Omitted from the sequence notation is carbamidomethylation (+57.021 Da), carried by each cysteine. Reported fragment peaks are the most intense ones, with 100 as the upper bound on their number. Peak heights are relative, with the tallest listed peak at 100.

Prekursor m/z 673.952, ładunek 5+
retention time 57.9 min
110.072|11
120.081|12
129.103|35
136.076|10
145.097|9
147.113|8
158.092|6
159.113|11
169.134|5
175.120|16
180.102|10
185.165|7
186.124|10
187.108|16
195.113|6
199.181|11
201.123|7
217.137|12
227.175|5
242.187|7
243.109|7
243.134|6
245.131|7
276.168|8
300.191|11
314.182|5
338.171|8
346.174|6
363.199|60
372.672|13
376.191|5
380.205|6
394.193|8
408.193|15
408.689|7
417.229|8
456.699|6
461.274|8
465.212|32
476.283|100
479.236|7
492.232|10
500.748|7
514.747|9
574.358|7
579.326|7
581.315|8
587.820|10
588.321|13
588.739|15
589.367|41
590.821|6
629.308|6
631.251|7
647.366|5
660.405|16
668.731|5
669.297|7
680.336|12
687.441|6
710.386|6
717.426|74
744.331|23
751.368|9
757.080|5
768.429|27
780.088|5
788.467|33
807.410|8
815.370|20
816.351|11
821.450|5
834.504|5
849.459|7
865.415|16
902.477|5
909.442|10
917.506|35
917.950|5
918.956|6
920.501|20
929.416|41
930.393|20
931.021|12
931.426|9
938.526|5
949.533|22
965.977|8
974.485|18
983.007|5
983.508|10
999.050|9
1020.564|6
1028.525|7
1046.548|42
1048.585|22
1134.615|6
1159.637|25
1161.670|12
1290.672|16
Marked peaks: y1 +R (175.120), y2 +T (276.168), y3 +S (363.199), y4 +I (476.283), y5 +I (589.367), y6 +A (660.405), y7 +G (717.426), y8 +A (788.467), y9 +E (917.506), y10 +E (1046.548), y11 +I (1159.637), y12 +M (1290.672), y19^2 (999.050), y20^2 +V (1048.585), y23^3 +AGN (780.088), b3 +IM(+15.99)R (417.229), b5 +PD (629.308), b6 +D (744.331), b6^2 (372.672), b7 +A (815.370), b7^2 (408.193), b8 +N (929.416), b8^2 (465.212), b9^2 +V (514.747), b18^2 (917.950), b19^2 +L (974.485), y1-17 (158.092), y3-17 (346.174), y10-18 (1028.525), b6-64 (680.336), b8-64 (865.415), b8-17^2 (456.699), b18-17^2 (909.442), b19-17^2 (965.977), internal IL-28 (199.181), internal IS (201.123), internal MI-28 (217.137), internal IL (227.175), internal LK (242.187), internal AGN (243.109), internal IE (243.134), internal MI (245.131), immonium H (110.072)
Plausible peptides:
1. IM(+15.99)RPDDANVAGNVHGGTILKMIEEAGAIISTR (confidence 99%)
Mods: oxidation on M2 | Bond coverage: 22 of 31 | Source protein: Cytosolic acyl coenzyme A thioester hydrolase (ACOT7, O00154) | Protein positions: 59-90 | Order not shown by the fragments: I1-R3, P4-D5, A10-N12, H14-I18

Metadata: The sample under study is from Homo sapiens. For digestion, trypsin was used. Ion dissociation was performed by HCD.